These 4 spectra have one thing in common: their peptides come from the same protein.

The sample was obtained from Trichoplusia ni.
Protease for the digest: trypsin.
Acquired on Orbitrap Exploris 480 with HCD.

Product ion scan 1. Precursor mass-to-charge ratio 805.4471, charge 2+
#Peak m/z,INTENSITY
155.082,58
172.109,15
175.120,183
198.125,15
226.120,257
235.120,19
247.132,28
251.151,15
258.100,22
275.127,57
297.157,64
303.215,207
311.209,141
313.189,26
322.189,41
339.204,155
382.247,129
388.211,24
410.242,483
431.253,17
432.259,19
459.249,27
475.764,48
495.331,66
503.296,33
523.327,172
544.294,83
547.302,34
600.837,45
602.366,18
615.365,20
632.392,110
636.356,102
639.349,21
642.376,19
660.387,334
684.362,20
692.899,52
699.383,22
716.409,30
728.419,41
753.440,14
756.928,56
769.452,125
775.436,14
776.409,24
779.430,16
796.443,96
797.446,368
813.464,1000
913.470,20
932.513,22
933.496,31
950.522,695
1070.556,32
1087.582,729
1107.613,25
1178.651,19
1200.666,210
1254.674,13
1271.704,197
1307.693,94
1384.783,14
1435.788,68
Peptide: PGAIAIHHPNVAEKR
Assignment confidence: 0.99
Marked peaks: 813.464 (y7), 1087.582 (y9), 950.522 (y8), 410.242 (b5), 797.446 (b8), 660.387 (b7), 226.120 (b3), 1200.666 (y10), 303.215 (y2), 1271.704 (y11), 175.120 (y1), 523.327 (b6), 339.204 (b4), 311.209 (a4), 382.247 (a5), 769.452 (a8), 632.392 (a7), 636.356 (y11++), 796.443 (precursor-H2O++), 1307.693 (b13), 544.294 (y9++), 1435.788 (b14), 495.331 (a6), 155.082 (b2), 275.127 (HH internal), 756.928 (y14++), 692.899 (y12++), 475.764 (y8++), 600.837 (y10++), 728.419 (y13++), 322.189 (AIH internal), 503.296 (y4), 1070.556 (y9-NH3), 933.496 (y8-NH3), 716.409 (y6), 247.132 (HH-CO internal), 459.249 (AIHH internal), 313.189 (GAIA internal), 1107.613 (b11), 388.211 (IHH internal), 932.513 (y8-H2O), 699.383 (y6-NH3), 639.349 (PNVAEK internal), 235.120 (HP internal), 432.259 (y3), 1178.651 (b12), 642.376 (b7-H2O), 602.366 (y5), 779.430 (b8-H2O), 251.151 (IH internal), 198.125 (a3), 1384.783 (y12), 1254.674 (y11-NH3)

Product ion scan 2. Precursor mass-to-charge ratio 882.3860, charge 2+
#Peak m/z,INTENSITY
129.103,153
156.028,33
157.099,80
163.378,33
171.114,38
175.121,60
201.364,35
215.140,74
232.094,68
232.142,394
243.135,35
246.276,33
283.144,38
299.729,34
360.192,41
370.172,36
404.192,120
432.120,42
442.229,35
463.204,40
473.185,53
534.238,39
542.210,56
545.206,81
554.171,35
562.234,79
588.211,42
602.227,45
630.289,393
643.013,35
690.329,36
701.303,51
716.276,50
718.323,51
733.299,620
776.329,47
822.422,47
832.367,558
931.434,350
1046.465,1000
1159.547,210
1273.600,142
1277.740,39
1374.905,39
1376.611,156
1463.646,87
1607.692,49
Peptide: GVSGSCNIDVVCPEGDGR
Assignment confidence: 0.99
Marked peaks: 1046.465 (y10), 733.299 (y7), 832.367 (y8), 232.142 (y2), 630.289 (y6), 931.434 (y9), 1159.547 (y11), 1376.611 (y13), 129.103 (a2), 1273.600 (y12), 404.192 (y4), 1463.646 (y14), 157.099 (b2), 232.094 (SGS internal), 175.121 (y1), 473.185 (b6-H2O), 701.303 (b8-NH3), 718.323 (b8), 716.276 (y7-NH3), 1607.692 (y16), 588.211 (b7-NH3), 283.144 (b4-H2O), 690.329 (a8), 370.172 (b5-H2O)

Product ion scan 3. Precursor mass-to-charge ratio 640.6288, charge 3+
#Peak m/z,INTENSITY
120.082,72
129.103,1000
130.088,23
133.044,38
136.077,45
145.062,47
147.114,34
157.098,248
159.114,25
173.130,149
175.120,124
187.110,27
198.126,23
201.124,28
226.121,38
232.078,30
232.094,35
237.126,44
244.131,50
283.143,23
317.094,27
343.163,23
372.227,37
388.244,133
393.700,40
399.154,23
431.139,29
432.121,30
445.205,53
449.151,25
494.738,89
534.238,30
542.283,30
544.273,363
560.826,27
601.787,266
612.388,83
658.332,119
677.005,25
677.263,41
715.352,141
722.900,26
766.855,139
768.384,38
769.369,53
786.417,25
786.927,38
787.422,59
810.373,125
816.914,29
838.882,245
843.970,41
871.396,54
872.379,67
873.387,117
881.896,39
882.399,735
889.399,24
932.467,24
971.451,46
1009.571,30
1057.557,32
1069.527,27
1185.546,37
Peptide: GVSGSCNIDVVCPEGDGRR
Assignment confidence: 0.99
Marked peaks: 129.103 (a2), 882.399 (y17++), 544.273 (y10++), 601.787 (y11++), 157.098 (b2), 838.882 (y16++), 715.352 (y13++), 766.855 (y14++), 388.244 (y3), 810.373 (y15++), 175.120 (y1), 658.332 (y12++), 873.387 (b18++), 494.738 (y9++), 872.379 (y8-NH3), 871.396 (y8-H2O), 445.205 (y8++), 769.369 (y7-NH3), 244.131 (b3), 145.062 (SG internal), 971.451 (y9-NH3), 393.700 (y7++), 226.121 (b3-H2O), 768.384 (y7-H2O), 1185.546 (y11-NH3), 232.094 (SGS internal), 542.283 (y5-H2O), 1069.527 (y10-H2O), 187.110 (VS internal), 159.114 (VS-CO internal), 889.399 (y8), 399.154 (PEGD internal), 283.143 (b4-H2O), 343.163 (NID internal)

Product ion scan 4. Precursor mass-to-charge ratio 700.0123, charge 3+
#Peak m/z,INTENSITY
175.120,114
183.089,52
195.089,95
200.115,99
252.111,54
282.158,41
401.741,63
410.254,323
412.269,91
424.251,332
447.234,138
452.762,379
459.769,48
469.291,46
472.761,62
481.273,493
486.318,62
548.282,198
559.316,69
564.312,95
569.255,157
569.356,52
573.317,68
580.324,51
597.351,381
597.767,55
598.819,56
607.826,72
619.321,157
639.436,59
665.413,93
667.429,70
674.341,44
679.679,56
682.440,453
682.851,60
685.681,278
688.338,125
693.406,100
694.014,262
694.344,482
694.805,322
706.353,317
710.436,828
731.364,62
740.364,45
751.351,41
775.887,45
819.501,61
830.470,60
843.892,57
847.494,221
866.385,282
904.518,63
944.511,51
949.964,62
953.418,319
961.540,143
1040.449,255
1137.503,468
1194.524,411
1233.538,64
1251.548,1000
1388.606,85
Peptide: (+43.01)-RVLGQLHGGPSSC(+57.02)SATGTNR
Assignment confidence: 0.90
Marked peaks: 1251.548 (y13), 710.436 (b6), 481.273 (b9++), 694.344 (precursor-NH3+++), 1137.503 (y11), 682.440 (a6), 1194.524 (y12), 597.351 (b5), 452.762 (b8++), 424.251 (b7++), 694.805 (y14++), 953.418 (y9), 706.353 (y7), 866.385 (y8), 694.014 (precursor-H2O+++), 1040.449 (y10), 847.494 (b7), 548.282 (y5), 569.255 (y11++), 619.321 (y6), 961.540 (b9), 447.234 (y4), 688.338 (y7-H2O), 175.120 (y1), 693.406 (b6-NH3), 200.115 (b1), 195.089 (HG internal), 564.312 (b11-H2O++), 412.269 (b3), 1388.606 (y14), 607.826 (b12-H2O++), 573.317 (b11++), 1233.538 (y13-H2O), 904.518 (b8), 949.964 (y19++), 472.761 (b9-NH3++), 731.364 (b14-H2O++), 819.501 (a7), 830.470 (b7-NH3), 843.892 (y17++), 597.767 (y12++), 252.111 (HGG internal), 569.356 (a5), 944.511 (b9-NH3), 580.324 (b5-NH3), 469.291 (b4), 775.887 (b15++), 740.364 (b14++), 282.158 (b2-NH3), 751.351 (y15++)

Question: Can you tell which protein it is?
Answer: Protease 1 (P15636, Achromobacter lyticus).

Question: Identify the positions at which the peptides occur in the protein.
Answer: GVSGSCNIDVVCPEGDGR (206-223), GVSGSCNIDVVCPEGDGRR (206-224), PGAIAIHHPNVAEKR (347-361), RVLGQLHGGPSSCSATGTNR (409-428).

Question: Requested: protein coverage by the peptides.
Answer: The coverage comes to 54 of 653 residues, or 8%.